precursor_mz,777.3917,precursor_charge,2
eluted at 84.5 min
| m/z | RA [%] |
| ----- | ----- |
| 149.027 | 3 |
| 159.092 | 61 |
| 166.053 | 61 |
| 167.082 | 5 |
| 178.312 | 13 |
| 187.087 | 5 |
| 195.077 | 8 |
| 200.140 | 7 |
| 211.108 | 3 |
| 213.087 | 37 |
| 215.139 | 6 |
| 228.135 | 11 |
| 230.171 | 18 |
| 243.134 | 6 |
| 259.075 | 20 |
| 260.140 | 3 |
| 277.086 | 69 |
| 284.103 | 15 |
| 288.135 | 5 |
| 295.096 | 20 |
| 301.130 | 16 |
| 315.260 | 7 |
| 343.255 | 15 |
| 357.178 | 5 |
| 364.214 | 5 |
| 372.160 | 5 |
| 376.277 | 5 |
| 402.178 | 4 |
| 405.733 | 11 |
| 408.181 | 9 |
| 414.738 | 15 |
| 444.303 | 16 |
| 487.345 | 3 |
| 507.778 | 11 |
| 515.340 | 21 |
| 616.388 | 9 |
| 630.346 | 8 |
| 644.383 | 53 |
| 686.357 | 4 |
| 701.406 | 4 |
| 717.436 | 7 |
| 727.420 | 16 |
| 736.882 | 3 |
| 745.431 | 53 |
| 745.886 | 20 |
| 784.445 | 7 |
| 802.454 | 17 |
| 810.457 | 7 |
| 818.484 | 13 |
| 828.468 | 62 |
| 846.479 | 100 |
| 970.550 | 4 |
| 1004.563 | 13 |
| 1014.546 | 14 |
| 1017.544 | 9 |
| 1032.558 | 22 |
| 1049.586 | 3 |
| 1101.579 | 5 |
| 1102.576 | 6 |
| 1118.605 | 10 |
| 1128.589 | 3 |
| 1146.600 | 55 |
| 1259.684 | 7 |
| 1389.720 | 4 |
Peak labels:
ion	m/z
y1	166.053
y2	295.096
y3	408.181
b1	343.255
b2	444.303
b3	515.340
b4	644.383
b5	745.431
b6	846.479
b7	1032.558
b8	1146.600
b9	1259.684
y2-H2O	277.086
b5-H2O	727.420
b6-H2O	828.468
b7-H2O	1014.546
b8-H2O	1128.589
a1	315.260
a3	487.345
a4	616.388
a5	717.436
a6	818.484
a7	1004.563
a8	1118.605
int. NL-CO	200.140
int. LE-CO	215.139
int. NL	228.135
int. LE	243.134
int. TW-CO	260.140
int. TW	288.135
int. WN	301.130
int. NLE	357.178
int. TWN	402.178
Imm-W	159.092
tag ion	230.171
Rank 1: [TMT6plex]-LTAETTWNLEM[Oxidation]
Assignment confidence: 99%
Modifications: a TMT 6/10/11-plex tag on the N-terminus and oxidation on M11
Explained intensity: 75%
Precursor neutral mass: 1552.769 Da

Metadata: Derived from Arabidopsis thaliana. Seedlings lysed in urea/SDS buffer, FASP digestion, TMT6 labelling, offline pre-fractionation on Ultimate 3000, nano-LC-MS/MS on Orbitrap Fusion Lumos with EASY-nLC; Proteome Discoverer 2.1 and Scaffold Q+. Conditions of this sample: strain: Col-4; material: seedlings; genotype: wild type; medium: half-strength Murashige and Skoog, 1% sucrose, agar; fraction: 5. Digested with trypsin. Instrument and fragmentation method: Orbitrap Fusion Lumos, HCD.